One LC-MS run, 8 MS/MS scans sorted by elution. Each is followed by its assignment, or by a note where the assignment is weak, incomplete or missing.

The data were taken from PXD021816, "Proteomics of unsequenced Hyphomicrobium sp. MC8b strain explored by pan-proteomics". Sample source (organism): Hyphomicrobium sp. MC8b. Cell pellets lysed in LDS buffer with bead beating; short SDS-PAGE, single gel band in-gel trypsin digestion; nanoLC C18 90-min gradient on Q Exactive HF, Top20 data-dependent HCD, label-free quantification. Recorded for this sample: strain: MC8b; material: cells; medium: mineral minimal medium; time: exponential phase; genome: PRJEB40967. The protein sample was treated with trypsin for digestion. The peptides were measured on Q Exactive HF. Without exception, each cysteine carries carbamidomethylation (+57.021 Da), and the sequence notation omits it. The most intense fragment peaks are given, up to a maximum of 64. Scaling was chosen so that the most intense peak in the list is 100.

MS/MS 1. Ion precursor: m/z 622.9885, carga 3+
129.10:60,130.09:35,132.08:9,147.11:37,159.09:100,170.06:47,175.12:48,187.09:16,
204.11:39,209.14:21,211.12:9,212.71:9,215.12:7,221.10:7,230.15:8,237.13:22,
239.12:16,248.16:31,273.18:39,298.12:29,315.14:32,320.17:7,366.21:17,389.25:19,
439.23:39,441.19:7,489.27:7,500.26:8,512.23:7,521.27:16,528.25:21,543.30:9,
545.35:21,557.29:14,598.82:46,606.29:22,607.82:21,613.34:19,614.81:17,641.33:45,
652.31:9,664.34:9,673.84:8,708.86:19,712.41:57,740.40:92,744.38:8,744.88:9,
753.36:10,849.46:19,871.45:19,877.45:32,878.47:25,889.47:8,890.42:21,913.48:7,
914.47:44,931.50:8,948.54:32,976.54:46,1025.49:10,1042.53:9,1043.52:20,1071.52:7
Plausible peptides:
- ARDNALVHVHTMAAMTK isolated at M+1 | very high, 99%
Formula: C78H132N26O23S2
Monoisotopic mass: 1864.9400 Da
Source protein: Dihydroorotase (HYPDE_35178, N0B8U2)
Residues: 127-143
Observed mass: 1865.944 Da (M+1 peak)
Assigned peaks: 147.11 y1+ +K; 248.16 y2+ +T; 521.27 y5+ +AAM; 652.31 y6+ +M; 753.36 y7+ +T; 890.42 y8+ +H; 528.25 b5+; 641.33 b6+ +L; 740.40 b7+ +V; 877.45 b8+ +H; 439.23 b8++; 976.54 b9+ +V; 557.29 b10++ +H; 607.82 b11++ +T; 708.86 b13++ +MA; 744.38 b14++ +A; 129.10 y1-H2O+; 130.09 y1-NH3+; 230.15 y2-H2O+; 211.12 b2-NH3+; 598.82 b11-H2O++; 664.34 b12-H2O++; 500.26 a5+; 613.34 a6+; 712.41 a7+; 849.46 a8+; 948.54 a9+; 441.19 int. HTMA; 744.88 b14++ isotope

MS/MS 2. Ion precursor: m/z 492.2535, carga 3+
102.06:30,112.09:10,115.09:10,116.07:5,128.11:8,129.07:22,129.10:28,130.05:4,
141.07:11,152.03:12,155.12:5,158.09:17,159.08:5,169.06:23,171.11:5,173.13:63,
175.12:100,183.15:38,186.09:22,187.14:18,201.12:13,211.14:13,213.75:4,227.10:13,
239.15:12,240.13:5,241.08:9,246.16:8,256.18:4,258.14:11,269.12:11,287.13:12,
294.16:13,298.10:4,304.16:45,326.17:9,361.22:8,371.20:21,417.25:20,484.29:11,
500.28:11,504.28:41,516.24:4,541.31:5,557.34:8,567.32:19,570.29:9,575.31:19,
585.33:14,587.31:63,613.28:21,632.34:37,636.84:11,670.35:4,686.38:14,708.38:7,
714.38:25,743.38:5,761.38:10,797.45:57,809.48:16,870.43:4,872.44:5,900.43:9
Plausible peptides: not identified
Observed mass: 1473.739 Da

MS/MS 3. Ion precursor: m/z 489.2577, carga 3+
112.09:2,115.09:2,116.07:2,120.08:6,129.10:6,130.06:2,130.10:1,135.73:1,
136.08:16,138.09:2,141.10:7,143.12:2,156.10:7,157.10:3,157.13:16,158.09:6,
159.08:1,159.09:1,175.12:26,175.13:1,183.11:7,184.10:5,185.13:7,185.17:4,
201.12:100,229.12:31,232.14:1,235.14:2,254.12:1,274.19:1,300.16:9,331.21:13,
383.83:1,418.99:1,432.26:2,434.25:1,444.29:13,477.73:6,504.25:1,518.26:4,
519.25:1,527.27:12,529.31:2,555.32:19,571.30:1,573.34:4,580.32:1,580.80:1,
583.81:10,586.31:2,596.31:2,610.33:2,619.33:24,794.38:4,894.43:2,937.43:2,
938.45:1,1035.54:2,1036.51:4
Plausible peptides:
- DIAIVGSSGAELGVR, carrying a sodium ion in place of a proton (+21.982 Da) at an undetermined site | low, 45%
- DLAIVGSSGAELGVR plus a sodium ion in place of a proton (+21.982 Da), site not determined | low, 45%
Leucine and isoleucine cannot be told apart here.
Observed mass: 1464.751 Da
Assigned peaks for the first candidate: 175.12 y1+ +R; 274.19 y2+ +V; 331.21 y3+ +G; 444.29 y4+ +L; 477.73 y10++; 527.27 y11++ +V; 583.81 y12++ +I; 619.33 y13++ +A; 229.12 b2+ +DI; 300.16 b3+ +A; 158.09 y1-NH3+; 937.43 y10-NH3+; 1036.51 y11-NH3+; 518.26 y11-H2O++; 610.33 y13-H2O++; 201.12 a2+; 129.10 int. VG-CO; 157.10 int. VG; 157.13 int. IA-CO; 185.13 int. IA; 112.09 immonium R-NH3

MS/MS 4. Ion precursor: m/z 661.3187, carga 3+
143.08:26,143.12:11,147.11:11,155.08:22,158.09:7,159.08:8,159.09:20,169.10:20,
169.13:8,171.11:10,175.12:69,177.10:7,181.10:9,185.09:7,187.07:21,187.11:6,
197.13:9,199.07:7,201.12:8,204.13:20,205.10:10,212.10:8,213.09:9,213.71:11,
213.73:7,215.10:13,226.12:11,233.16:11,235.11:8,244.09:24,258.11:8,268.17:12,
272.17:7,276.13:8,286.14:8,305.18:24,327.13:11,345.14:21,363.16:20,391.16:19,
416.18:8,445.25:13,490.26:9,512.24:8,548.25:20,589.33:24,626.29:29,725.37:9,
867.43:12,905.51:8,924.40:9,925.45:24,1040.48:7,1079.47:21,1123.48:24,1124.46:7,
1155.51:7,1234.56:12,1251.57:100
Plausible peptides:
- AAVDAGFVPNDWQVGQTGK + a sodium ion in place of a proton (+21.982 Da) (site open) | high, 90%
Observed mass: 1980.934 Da
Assigned peaks: 147.11 y1+ +K; 204.13 y2+ +G; 305.18 y3+ +T; 490.26 y5+ +GQ; 589.33 y6+ +V; 1040.48 y9+ +D[+21.9819]WQ; 1251.57 y11+ +PN; 626.29 y11++; 143.08 b2+ +AA; 1079.47 b11+; 187.11 y2-NH3+; 925.45 b10-NH3+; 244.09 int. DAG; 276.13 int. AGF; 286.14 int. AVD; 391.16 int. DAGF; 159.09 immonium W

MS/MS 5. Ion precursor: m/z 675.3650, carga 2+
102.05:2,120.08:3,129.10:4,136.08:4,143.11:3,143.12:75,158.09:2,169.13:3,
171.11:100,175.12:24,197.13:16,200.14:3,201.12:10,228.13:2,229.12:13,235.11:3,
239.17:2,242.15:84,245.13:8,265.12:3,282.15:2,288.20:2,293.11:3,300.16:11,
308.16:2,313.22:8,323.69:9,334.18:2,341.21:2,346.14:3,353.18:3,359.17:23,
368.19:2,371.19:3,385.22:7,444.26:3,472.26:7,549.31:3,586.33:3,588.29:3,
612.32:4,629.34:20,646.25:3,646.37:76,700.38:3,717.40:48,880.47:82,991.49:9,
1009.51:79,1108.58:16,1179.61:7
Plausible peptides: unidentified
Observed mass: 1348.715 Da

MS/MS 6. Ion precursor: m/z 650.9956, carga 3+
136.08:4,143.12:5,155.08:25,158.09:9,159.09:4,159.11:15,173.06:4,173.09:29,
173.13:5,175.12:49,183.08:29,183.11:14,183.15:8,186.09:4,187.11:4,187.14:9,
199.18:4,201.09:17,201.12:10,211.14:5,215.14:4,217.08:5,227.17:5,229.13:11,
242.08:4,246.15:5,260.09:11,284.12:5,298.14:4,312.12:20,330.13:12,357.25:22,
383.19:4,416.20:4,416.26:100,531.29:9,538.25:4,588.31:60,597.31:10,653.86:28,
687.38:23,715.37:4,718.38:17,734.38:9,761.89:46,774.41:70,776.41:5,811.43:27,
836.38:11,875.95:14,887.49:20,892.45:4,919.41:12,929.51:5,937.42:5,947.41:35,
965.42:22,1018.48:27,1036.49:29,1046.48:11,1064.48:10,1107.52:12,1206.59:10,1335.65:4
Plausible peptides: none found
Observed mass: 1949.965 Da

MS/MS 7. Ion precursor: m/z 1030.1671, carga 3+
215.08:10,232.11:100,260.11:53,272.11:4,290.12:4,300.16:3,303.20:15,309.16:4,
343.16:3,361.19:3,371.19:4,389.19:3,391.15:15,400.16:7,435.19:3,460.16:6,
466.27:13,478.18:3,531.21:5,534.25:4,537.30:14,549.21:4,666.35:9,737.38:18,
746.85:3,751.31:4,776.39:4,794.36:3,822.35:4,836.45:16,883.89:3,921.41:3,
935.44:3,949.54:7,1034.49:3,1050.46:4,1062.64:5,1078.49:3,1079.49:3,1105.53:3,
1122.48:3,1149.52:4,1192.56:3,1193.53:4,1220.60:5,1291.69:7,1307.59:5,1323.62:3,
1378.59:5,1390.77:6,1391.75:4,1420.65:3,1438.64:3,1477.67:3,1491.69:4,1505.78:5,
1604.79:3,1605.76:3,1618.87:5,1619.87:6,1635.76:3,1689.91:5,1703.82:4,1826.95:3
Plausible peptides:
- CVMSAVANAENNHSLDVNDLIVAEAFVGK isolated at M+1 | high, 85%
Formula: C131H211N37O45S2
Monoisotopic mass: 3086.4801 Da
Source protein: Large ribosomal subunit protein uL22 (rplV, A0A1I7NCV3)
Residues: 62-90
Observed mass: 3087.479 Da (M+1 peak)
Assigned peaks: 303.20 y3+ +VGK; 361.19 y7++; 1689.91 y16+; 1826.95 y17+ +H; 1220.60 y23++; 260.11 b2+ +CV; 391.15 b3+ +M; 478.18 b4+ +S; 549.21 b5+ +A; 836.45 y16-H2O++; 460.16 b4-H2O+; 531.21 b5-H2O+; 232.11 a2+; 272.11 int. MSA-H2O; 290.12 int. MSA; 300.16 int. VAE; 343.16 int. NDL; 371.19 int. VAEA; 389.19 int. VMSA

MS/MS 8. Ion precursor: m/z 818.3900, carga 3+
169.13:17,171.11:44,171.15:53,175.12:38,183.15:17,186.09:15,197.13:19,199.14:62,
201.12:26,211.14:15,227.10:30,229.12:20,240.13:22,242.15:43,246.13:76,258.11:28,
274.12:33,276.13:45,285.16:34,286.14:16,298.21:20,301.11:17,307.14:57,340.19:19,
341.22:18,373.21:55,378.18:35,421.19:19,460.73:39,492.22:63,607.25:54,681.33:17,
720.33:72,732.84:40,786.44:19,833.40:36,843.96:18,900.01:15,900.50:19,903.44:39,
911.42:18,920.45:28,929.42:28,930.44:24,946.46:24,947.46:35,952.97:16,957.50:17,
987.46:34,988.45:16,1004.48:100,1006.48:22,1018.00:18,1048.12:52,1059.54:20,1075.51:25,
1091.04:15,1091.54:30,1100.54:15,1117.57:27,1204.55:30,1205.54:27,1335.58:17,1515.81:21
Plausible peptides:
- FQGEKQDLEEMLGNLLDNACK isolated at M+1 | very high, 99%
Formula: C103H166N28O37S2
Monoisotopic mass: 2451.1410 Da
Observed mass: 2452.148 Da (M+1 peak)
Assigned peaks: 307.14 y2+ +CK; 378.18 y3+ +A; 492.22 y4+ +N; 607.25 y5+ +D; 720.33 y6+ +L; 947.46 y8+ +NL; 1004.48 y9+ +G; 1117.57 y10+ +L; 276.13 b2+ +FQ; 946.46 b8+; 1075.51 b9+ +E; 1204.55 b10+ +E; 1335.58 b11+ +M; 930.44 y8-NH3+; 987.46 y9-NH3+; 1100.54 y10-NH3+; 285.16 int. LGN; 301.11 int. DNA; 341.22 int. NLL